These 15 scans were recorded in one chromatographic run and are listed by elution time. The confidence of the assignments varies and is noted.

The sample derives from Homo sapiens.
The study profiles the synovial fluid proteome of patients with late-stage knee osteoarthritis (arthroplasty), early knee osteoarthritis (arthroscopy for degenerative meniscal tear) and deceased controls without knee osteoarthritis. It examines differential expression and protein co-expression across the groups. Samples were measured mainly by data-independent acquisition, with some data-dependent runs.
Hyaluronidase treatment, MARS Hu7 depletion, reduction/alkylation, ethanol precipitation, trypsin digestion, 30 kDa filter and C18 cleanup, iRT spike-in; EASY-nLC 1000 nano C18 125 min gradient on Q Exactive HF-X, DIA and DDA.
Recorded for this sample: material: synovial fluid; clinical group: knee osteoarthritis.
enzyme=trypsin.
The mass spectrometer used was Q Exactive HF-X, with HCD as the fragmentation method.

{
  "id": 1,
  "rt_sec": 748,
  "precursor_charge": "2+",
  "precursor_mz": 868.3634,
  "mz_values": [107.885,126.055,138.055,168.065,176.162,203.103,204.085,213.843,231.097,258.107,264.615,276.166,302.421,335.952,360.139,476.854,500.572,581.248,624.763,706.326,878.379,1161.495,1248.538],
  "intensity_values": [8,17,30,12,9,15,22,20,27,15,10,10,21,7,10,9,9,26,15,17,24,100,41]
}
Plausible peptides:
1) TEEQSPGEGDGNC[Carbamidomethyl]VTR [0.90]
Molecular formula: C66H106N22O31S; Bond coverage: 7 of 15; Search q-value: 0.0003; Observed mass: 1734.712 Da
Fragment matches:
203.103 → a2
231.097 → b2
258.107 → internal EQ
276.166 → y2
360.139 → b3
581.248 → y11++
624.763 → y12++
706.326 → y6
878.379 → y8
1161.495 → y11
1248.538 → y12

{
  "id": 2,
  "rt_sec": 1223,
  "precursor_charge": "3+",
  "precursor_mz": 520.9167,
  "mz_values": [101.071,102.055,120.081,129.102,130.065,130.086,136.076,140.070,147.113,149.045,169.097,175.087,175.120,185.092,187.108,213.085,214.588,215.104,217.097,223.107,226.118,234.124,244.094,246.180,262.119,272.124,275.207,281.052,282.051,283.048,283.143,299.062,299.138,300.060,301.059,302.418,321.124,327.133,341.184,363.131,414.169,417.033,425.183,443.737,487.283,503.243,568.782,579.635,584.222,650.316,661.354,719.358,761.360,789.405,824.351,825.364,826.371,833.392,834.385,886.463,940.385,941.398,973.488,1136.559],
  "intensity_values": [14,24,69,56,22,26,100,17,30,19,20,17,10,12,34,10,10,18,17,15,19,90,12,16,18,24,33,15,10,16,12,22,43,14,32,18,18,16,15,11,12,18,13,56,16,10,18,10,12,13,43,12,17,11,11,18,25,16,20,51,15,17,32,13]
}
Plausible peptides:
1) NFYYSPQSSPDKK [0.99]
Molecular formula: C71H101N17O23; Bond coverage: 9 of 12; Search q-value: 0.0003; Observed mass: 1559.728 Da
Fragment matches:
101.071 → Imm-Q
120.081 → Imm-F
129.102 → y1-H2O
130.086 → y1-NH3
136.076 → Imm-Y
147.113 → y1
185.092 → internal SP
187.108 → y3-NH3++
213.085 → internal PD
226.118 → internal PQ
234.124 → a2
262.119 → b2
272.124 → internal SSP
275.207 → y2
299.138 → internal YY-CO
327.133 → internal YY
341.184 → internal PDK
414.169 → internal YYS
425.183 → b3
443.737 → y8++
487.283 → y4
568.782 → y10++
650.316 → y11++
661.354 → y6
789.405 → y7
886.463 → y8
973.488 → y9
1136.559 → y10

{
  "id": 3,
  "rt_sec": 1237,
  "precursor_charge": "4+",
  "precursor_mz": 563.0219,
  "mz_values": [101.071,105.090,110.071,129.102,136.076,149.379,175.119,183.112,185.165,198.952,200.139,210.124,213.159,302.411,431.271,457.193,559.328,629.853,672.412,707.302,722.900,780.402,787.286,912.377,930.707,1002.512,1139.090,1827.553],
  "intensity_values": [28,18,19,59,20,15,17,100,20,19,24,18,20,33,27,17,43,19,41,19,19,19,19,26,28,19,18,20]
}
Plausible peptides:
1) QVEGM[Oxidation]EDWKQDSQLQK[Carbamidomethyl]AR [0.40]
2) something unlisted [0.60]
Observed mass: 2248.058 Da
Fragment matches:
101.071 → a1
175.119 → y1
200.139 → a2
210.124 → b2-H2O
431.271 → y3
559.328 → y4
629.853 → y10++
672.412 → y5
722.900 → y11++
780.402 → y12++
787.286 → b7-H2O

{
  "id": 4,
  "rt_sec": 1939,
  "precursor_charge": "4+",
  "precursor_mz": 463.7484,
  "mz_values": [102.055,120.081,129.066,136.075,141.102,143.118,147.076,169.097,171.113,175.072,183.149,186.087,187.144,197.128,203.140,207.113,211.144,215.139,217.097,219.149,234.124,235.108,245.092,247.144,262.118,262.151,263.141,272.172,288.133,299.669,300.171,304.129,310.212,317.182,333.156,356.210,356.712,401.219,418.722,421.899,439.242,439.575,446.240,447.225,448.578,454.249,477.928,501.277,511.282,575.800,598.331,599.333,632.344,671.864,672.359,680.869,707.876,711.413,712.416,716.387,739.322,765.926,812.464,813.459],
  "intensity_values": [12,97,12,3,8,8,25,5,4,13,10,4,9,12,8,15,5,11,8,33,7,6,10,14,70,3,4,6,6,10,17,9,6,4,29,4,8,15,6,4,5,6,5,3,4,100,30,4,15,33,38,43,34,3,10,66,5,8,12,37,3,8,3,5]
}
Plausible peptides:
1) SSFVAPLEK[Carbamidomethyl]SYGTRPR [0.75]
2) something unlisted [0.25]
Observed mass: 1850.964 Da
Fragment matches:
102.055 → Imm-E
120.081 → Imm-F
136.075 → Imm-Y
141.102 → internal AP-CO
143.118 → internal VA-CO
147.076 → a2
169.097 → internal AP
171.113 → internal VA
175.072 → b2
183.149 → internal PL-CO
207.113 → internal SF-CO
211.144 → internal PL
217.097 → internal SF-H2O
219.149 → internal FV-CO
235.108 → internal SF
247.144 → internal FV
272.172 → y2
304.129 → b3-H2O
418.722 → y7++
421.899 → y10+++
454.249 → y11+++
477.928 → y12+++
511.282 → y8++
575.800 → y9++
632.344 → y10++
671.864 → y11-H2O++
672.359 → y11-NH3++
680.869 → y11++
707.876 → y12-NH3++
716.387 → y12++
765.926 → y13++

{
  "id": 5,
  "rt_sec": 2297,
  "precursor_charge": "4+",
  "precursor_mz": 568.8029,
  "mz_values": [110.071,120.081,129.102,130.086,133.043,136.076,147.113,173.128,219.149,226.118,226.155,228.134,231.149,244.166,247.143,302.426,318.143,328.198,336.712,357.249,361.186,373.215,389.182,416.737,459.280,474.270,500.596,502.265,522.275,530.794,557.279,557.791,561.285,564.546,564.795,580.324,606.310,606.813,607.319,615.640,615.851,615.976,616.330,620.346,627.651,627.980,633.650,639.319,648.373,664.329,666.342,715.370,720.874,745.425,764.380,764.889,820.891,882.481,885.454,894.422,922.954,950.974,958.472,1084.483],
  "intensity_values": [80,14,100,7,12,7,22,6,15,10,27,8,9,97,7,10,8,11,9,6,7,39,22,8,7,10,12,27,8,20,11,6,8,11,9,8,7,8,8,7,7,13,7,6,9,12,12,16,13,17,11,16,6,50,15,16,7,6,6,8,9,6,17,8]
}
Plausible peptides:
1) KFVQGK[Carbamidomethyl]SIDVAC[Carbamidomethyl]HPGYALPK [0.70]
2) something unlisted [0.30]
Observed mass: 2271.182 Da
Fragment matches:
110.071 → Imm-H
120.081 → Imm-F
129.102 → y1-H2O
130.086 → y1-NH3
133.043 → Imm-C(cam)
136.076 → Imm-Y
147.113 → y1
219.149 → internal FV-CO
226.155 → y2-H2O
228.134 → internal VQ
244.166 → y2
247.143 → internal FV
318.143 → internal PGY
357.249 → y3
373.215 → b6++
389.182 → internal PGYA
416.737 → b7++
502.265 → internal PGYAL
522.275 → b9-NH3++
530.794 → b9++
557.279 → y10++
561.285 → b15+++
564.546 → prec-NH3++++
564.795 → prec-NH3++++ M+1
580.324 → b10++
606.813 → y11++
607.319 → y11++ M+1
615.640 → b16+++
615.851 → b11++
615.976 → b16+++ M+1
639.319 → b17+++
648.373 → y6
664.329 → y12++
666.342 → y18+++
715.370 → y19+++
720.874 → y13++
745.425 → b6
764.380 → b13++
882.481 → y8
885.454 → y16++
922.954 → b16++
958.472 → b17++

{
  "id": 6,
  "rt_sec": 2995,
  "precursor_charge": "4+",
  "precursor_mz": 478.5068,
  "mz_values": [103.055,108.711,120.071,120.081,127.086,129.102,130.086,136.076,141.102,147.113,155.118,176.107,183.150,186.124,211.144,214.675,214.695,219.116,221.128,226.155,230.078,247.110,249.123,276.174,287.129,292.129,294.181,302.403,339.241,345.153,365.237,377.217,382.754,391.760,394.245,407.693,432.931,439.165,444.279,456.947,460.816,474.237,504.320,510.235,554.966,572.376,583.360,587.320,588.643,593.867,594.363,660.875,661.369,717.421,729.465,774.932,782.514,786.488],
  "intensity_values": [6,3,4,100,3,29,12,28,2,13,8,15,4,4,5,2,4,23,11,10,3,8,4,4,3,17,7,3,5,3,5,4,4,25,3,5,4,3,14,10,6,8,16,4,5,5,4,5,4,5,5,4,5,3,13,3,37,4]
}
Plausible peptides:
1) FTNDIK[Carbamidomethyl]DAGYPKPIFK [0.60]
2) FTNDIKD[Carbamidomethyl]AGYPKPIFK [0.05]
3) something unlisted [0.35]
Same sequence; the site is what is uncertain.
Observed mass: 1909.998 Da
Fragment matches for the first candidate:
120.081 → Imm-F
129.102 → y1-H2O
130.086 → y1-NH3
136.076 → Imm-Y
147.113 → y1
183.150 → internal PI-CO
211.144 → internal PI
221.128 → a2
226.155 → internal PK
230.078 → internal ND
249.123 → b2
292.129 → internal AGY
294.181 → y2
339.241 → internal KPI
345.153 → b3-H2O
365.237 → y6++
504.320 → y4
510.235 → b9++
554.966 → y14+++
583.360 → internal PKPIF
588.643 → y15+++
660.875 → y11++
717.421 → y12++
729.465 → y6
774.932 → y13++

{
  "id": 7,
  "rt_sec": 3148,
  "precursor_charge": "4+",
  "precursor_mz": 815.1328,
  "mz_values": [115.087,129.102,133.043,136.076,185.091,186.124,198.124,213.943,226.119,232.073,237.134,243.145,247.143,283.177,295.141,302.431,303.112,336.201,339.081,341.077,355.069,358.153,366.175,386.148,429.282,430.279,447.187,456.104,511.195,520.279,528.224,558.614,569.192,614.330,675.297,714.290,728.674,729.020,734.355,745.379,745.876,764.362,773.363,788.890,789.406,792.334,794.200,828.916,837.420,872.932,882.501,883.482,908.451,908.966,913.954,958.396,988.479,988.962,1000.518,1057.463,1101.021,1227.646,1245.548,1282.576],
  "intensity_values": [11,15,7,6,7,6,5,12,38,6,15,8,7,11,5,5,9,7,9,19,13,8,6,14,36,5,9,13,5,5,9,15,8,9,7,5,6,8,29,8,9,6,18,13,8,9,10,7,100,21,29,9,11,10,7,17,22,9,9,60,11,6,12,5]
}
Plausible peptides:
1) KLYDYC[Carbamidomethyl]DVPQC[Carbamidomethyl]AAPSFDC[Carbamidomethyl]GKPQVEPK[Carbamidomethyl]K [0.35]
2) something unlisted [0.65]
Observed mass: 3256.502 Da
Fragment matches:
129.102 → y1-H2O
133.043 → Imm-C(cam)
136.076 → Imm-Y
185.091 → internal PS
186.124 → internal GK
198.124 → internal PQ-CO
226.119 → internal PQ
232.073 → internal C[Carbamidomethyl]A
283.177 → internal PK[Carbamidomethyl]
303.112 → internal C[Carbamidomethyl]AA
386.148 → internal PQC[Carbamidomethyl]
429.282 → y3
447.187 → internal PSFD
520.279 → b4
528.224 → internal PQC[Carbamidomethyl]AA
558.614 → y14+++
614.330 → y10++
734.355 → y19+++
745.379 → y12++
745.876 → y12++ M+1
788.890 → y13++
828.916 → y14-NH3++
837.420 → y14++
872.932 → y15++
882.501 → y7
908.451 → y16++
958.396 → b7
988.479 → y17++
1057.463 → b8
1101.021 → y19++
1227.646 → y10
1282.576 → b10

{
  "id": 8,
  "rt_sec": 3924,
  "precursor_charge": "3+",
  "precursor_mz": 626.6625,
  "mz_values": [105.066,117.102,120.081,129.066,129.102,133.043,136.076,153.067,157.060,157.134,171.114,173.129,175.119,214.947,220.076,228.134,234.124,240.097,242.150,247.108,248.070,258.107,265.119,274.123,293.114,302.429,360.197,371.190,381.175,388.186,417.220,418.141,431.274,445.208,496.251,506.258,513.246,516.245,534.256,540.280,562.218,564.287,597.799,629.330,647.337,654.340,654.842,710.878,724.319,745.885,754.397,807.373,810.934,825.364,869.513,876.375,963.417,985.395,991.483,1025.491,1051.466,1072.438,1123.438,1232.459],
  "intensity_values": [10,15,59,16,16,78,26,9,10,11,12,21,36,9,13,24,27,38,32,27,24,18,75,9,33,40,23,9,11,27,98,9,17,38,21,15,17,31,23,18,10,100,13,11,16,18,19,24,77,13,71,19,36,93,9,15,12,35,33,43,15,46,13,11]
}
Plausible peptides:
1) EQLSLLDRFTEDAK[Carbamidomethyl]R [0.70]
2) something unlisted [0.30]
Observed mass: 1876.966 Da
Fragment matches:
120.081 → Imm-F
175.119 → y1
240.097 → b2-H2O
258.107 → b2
371.190 → b3
431.274 → y3
540.280 → y8++
597.799 → y9++
654.340 → y10++
654.842 → y10++ M+1
710.878 → y11++
745.885 → y12-NH3++
754.397 → y12++
810.934 → y13++

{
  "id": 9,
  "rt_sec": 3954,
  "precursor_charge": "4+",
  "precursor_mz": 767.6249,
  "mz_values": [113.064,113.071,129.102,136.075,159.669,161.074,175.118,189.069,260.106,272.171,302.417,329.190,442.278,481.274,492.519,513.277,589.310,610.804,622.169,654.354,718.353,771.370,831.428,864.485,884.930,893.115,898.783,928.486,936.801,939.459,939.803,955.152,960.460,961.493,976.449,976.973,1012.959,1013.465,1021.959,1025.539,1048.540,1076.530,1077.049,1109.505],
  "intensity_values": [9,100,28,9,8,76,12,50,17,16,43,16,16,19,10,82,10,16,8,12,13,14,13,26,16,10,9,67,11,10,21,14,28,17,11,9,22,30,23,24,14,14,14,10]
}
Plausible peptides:
1) GMADQDGLKPTIDK[Carbamidomethyl]PSEDSPPLEM[Oxidation]LGPR [0.30]
2) something unlisted [0.70]
Observed mass: 3066.470 Da
Fragment matches:
161.074 → a2
175.118 → y1
189.069 → b2
260.106 → b3
272.171 → y2
329.190 → y3
442.278 → y4
481.274 → y9-CH4SO++
513.277 → y9++
589.310 → y5
654.354 → y6-CH4SO
718.353 → y6
831.428 → y7
864.485 → y8-CH4SO
928.486 → y8
936.801 → y25+++
960.460 → y26+++
1012.959 → b19-H2O++
1013.465 → b10
1021.959 → b19++
1025.539 → y9
1076.530 → y19++

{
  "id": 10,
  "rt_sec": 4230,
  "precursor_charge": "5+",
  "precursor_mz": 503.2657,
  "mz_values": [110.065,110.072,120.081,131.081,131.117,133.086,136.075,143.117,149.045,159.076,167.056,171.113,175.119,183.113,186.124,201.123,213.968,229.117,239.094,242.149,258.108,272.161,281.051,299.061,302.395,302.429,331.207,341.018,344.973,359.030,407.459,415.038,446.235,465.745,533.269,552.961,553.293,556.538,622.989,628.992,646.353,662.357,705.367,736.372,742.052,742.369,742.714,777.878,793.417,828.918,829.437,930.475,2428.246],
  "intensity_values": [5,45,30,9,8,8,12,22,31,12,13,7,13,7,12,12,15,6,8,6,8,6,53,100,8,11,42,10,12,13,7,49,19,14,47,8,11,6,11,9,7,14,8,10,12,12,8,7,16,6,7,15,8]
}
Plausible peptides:
1) TGLQEVEVK[Carbamidomethyl]AAVYHHFISDGVR [0.55]
2) TGLQEVE[Carbamidomethyl]VKAAVYHHFISDGVR [0.05]
3) TGLQE[Carbamidomethyl]VEVKAAVYHHFISDGVR [0.05]
4) something unlisted [0.35]
Same sequence; the site is what is uncertain.
Observed mass: 2511.292 Da
Fragment matches for the first candidate:
110.072 → Imm-H
120.081 → Imm-F
131.081 → a2
136.075 → Imm-Y
159.076 → b2
175.119 → y1
242.149 → internal AAV
272.161 → b3
331.207 → y3
446.235 → y4
465.745 → y8++
533.269 → y5
552.961 → y14+++
553.293 → y14+++ M+1
622.989 → b16+++
628.992 → y16+++
646.353 → y6
736.372 → y13++
793.417 → y7
828.918 → y14++
930.475 → y8

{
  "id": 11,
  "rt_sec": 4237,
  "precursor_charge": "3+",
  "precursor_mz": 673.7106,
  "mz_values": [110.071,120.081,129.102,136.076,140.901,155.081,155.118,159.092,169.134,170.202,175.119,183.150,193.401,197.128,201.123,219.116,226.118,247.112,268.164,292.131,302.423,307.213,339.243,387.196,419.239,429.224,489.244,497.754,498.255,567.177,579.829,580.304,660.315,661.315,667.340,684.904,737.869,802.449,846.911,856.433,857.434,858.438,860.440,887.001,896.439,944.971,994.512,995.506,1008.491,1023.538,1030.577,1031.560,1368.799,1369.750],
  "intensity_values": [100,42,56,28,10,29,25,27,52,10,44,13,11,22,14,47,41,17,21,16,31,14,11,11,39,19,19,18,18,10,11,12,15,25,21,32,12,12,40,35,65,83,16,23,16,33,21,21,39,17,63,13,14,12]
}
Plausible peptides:
1) M[Oxidation]VSGFIPLKPTVK[Carbamidomethyl]MLER [0.30]
2) M[Oxidation]VSGFIPLKPTVKM[Carbamidomethyl]LER [0.05]
3) something unlisted [0.65]
Same sequence; the site is what is uncertain.
Observed mass: 2018.110 Da
Fragment matches for the first candidate:
120.081 → Imm-F
175.119 → y1
219.116 → a2
247.112 → b2
579.829 → y9++
684.904 → y11++
887.001 → y15++
1030.577 → y8
1368.799 → y11

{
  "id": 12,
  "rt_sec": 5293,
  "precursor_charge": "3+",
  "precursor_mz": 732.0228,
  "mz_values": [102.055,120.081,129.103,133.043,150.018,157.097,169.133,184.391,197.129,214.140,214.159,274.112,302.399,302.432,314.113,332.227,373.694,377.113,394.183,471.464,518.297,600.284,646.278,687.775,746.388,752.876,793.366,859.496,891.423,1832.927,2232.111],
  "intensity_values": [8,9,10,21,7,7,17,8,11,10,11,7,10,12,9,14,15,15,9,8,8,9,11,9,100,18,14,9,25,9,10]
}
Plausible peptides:
1) TDC[Carbamidomethyl]LSLPSFENAIPMGEK[Carbamidomethyl]K [0.40]
2) something unlisted [0.60]
Observed mass: 2193.047 Da
Fragment matches:
102.055 → Imm-E
120.081 → Imm-F
129.103 → y1-H2O
133.043 → Imm-C(cam)
332.227 → y2
373.694 → y6++
377.113 → b3
518.297 → y4
600.284 → internal PMGEK[Carbamidomethyl]
746.388 → y6
752.876 → y13++

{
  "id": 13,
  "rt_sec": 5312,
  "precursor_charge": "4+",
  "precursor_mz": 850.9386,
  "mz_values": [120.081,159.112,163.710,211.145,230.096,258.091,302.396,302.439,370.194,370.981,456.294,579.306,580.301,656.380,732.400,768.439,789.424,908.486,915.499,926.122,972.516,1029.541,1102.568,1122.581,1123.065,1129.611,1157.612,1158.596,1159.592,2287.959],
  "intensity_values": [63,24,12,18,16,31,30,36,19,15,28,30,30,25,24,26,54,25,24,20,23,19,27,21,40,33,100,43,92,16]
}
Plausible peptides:
1) SVLRPSQFGGQPC[Carbamidomethyl]TAPLVAFQPC[Carbamidomethyl]IPSK[Carbamidomethyl]LC[Carbamidomethyl]K [0.35]
2) something unlisted [0.65]
Observed mass: 3399.725 Da
Fragment matches:
120.081 → Imm-F
159.112 → a2
211.145 → internal PL
230.096 → internal PC[Carbamidomethyl]-CO
258.091 → internal PC[Carbamidomethyl]
456.294 → b4
579.306 → b11++
580.301 → y9++
656.380 → internal PLVAFQ
768.439 → b7
789.424 → y6
915.499 → b8
972.516 → b9
1029.541 → b10
1122.581 → y19++
1129.611 → a11
1157.612 → b11
1159.592 → y9

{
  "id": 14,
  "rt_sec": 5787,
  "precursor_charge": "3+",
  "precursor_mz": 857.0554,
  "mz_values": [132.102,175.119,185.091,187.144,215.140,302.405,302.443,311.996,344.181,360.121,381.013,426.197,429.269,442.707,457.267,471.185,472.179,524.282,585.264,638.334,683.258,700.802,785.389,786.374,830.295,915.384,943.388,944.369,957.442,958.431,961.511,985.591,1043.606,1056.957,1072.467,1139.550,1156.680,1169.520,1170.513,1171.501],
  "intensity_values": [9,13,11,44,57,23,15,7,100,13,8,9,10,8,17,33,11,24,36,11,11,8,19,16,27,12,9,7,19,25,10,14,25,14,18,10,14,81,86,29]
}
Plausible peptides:
1) TLEIPGN[Deamidated]SDPN[Deamidated]M[Oxidation]IPDGDFNSYVR [0.25]
2) TLEIP[Oxidation]GN[Deamidated]SDPN[Deamidated]MIPDGDFNSYVR [0.25]
3) TLEIPGNSDPN[Deamidated]M[Oxidation]IPDGDFNSYVR as its M+1 isotope [0.15]
4) TLEIPGN[Deamidated]SDPNM[Oxidation]IPDGDFNSYVR as its M+1 isotope [0.15]
5) something unlisted [0.20]
Observed mass: 2568.144 Da
Fragment matches for the first candidate:
175.119 → y1
187.144 → a2
215.140 → b2
344.181 → b3
360.121 → internal PN[Deamidated]M[Oxidation]
429.269 → a4
457.267 → b4
524.282 → y4
585.264 → y10++
785.389 → y6
957.442 → y8
1072.467 → y9
1169.520 → y10
1170.513 → y10 M+1

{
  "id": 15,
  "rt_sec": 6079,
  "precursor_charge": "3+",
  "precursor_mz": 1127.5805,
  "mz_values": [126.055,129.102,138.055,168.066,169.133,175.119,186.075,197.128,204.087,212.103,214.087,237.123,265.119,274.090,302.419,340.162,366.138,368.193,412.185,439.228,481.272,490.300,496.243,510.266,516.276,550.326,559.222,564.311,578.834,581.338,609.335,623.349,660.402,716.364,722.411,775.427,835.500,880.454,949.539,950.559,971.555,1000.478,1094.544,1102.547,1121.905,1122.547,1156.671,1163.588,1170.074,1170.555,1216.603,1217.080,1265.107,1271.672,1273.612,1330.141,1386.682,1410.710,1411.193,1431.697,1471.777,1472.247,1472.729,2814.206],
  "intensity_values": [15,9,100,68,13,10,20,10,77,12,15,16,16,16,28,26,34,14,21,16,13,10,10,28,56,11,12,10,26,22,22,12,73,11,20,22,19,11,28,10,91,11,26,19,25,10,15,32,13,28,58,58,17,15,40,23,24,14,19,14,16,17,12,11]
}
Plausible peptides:
1) VPNQGIIINPMLSDETNIC[Carbamidomethyl]N[Deamidated]GKPVDGLTTLR [0.99]
Molecular formula: C144H242N40O49S2; Bond coverage: 18 of 30; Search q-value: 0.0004; Observed mass: 3379.720 Da
Fragment matches:
169.133 → a2
175.119 → y1
197.128 → b2
212.103 → internal PN
340.162 → internal PNQ
439.228 → b4
490.300 → y4
496.243 → b5
510.266 → internal PNQGI
550.326 → y10++
578.834 → y11++
581.338 → a6
609.335 → b6
623.349 → internal PNQGII
660.402 → y6
716.364 → y13++
722.411 → b7
775.427 → y7
835.500 → b8
880.454 → y16++
949.539 → b9
971.555 → y9
1102.547 → y20++
1121.905 → prec-NH3+++
1156.671 → y11
1216.603 → y22++
1265.107 → y23-NH3++
1271.672 → y12
1273.612 → y23++
1330.141 → y24++
1386.682 → y25++
1471.777 → y27++